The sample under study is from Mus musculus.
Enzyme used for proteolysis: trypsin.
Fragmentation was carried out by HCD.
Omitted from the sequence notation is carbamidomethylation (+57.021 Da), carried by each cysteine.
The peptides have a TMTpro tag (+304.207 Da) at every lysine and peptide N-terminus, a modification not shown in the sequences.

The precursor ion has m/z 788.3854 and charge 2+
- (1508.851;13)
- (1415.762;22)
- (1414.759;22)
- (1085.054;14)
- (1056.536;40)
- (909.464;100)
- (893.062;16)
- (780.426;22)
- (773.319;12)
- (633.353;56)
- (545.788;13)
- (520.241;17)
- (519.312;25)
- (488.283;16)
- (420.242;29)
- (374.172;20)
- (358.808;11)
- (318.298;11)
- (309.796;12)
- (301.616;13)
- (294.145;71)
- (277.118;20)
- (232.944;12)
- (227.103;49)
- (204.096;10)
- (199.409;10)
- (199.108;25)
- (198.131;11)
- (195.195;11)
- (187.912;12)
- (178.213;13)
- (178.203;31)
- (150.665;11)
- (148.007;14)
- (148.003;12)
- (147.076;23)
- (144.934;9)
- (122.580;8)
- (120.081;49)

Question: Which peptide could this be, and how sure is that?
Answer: DVNFEFPEFQ [99%]

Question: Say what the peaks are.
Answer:
120.081	Imm-F
147.076	y(1)
199.108	PE-CO internal
227.103	PE internal
277.118	y(2)-NH3
294.145	y(2)
374.172	EFP internal
420.242	b(1)
519.312	b(2)
520.241	y(4)
633.353	b(3)
780.426	b(4)
909.464	b(5)
1056.536	b(6)

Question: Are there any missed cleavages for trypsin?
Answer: None.

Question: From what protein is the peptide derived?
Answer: Small ribosomal subunit protein eS7 (Rps7, P62082), residues 184 to 193.

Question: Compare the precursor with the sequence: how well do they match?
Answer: The error is -1.0 ppm relative to the theoretical m/z of 788.3862.